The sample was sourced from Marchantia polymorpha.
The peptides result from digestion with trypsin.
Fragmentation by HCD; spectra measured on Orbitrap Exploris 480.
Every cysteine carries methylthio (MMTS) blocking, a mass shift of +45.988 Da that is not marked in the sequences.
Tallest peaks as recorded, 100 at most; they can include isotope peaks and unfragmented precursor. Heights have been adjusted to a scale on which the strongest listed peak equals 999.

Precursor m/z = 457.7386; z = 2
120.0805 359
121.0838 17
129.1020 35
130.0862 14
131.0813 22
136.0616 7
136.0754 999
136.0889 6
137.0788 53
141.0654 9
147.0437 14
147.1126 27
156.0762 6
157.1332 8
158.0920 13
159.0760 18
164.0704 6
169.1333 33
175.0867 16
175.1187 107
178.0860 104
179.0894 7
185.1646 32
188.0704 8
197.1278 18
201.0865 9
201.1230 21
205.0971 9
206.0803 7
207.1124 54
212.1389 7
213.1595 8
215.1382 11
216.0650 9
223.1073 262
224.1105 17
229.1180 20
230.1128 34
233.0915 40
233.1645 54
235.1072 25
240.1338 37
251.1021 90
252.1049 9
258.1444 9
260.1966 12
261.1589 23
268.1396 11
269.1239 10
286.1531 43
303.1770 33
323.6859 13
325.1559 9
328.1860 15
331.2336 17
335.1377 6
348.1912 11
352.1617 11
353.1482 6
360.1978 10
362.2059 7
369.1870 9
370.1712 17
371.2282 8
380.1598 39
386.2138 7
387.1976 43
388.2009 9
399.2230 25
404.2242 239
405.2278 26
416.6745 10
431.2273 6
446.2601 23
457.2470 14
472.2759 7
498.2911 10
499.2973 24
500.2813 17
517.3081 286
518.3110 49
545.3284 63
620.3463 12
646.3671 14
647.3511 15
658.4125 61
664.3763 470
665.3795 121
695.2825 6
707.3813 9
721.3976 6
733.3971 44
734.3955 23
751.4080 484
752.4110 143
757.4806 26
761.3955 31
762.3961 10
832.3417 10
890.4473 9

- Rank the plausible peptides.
  YSFLTQR [99%]

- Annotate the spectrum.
  m/z 175.1187: y(1)
m/z 303.1770: y(2)
m/z 404.2242: y(3)
m/z 517.3081: y(4)
m/z 664.3763: y(5)
m/z 751.4080: y(6)
m/z 251.1021: b(2)
m/z 158.0920: y(1)-NH3
m/z 286.1531: y(2)-NH3
m/z 386.2138: y(3)-H2O
m/z 387.1976: y(3)-NH3
m/z 499.2973: y(4)-H2O
m/z 500.2813: y(4)-NH3
m/z 646.3671: y(5)-H2O
m/z 647.3511: y(5)-NH3
m/z 323.6859: y(5)-H2O(2+)
m/z 733.3971: y(6)-H2O
m/z 233.0915: b(2)-H2O
m/z 380.1598: b(3)-H2O
m/z 223.1073: a(2)
m/z 370.1712: a(3)
m/z 197.1278: internal LT-H2O
m/z 207.1124: internal SF-CO
m/z 215.1382: internal LT
m/z 230.1128: internal TQ
m/z 233.1645: internal FL-CO
m/z 235.1072: internal SF
m/z 261.1589: internal FL
m/z 348.1912: internal SFL
m/z 362.2059: internal FLT
m/z 120.0805: imm(F)
m/z 136.0754: imm(Y)
m/z 121.0838: imm(F) iso1
m/z 137.0788: imm(Y) iso1
m/z 224.1105: a(2) iso1
m/z 252.1049: b(2) iso1
m/z 388.2009: y(3)-NH3 iso1
m/z 405.2278: y(3) iso1
m/z 518.3110: y(4) iso1
m/z 665.3795: y(5) iso1
m/z 734.3955: y(6)-H2O iso1
m/z 752.4110: y(6) iso1
Further peaks fit a co-eluting peptide: GTVIVDALK, charge 2, m/z 458.28; its peaks: y(1) 147.1126, b(2) 159.0760, b(3) 258.1444, y(2) 260.1966, y(3) 331.2336, b(4) 371.2282, y(4) 446.2601, y(5) 545.3284, y(6) 658.4125, y(7) 757.4806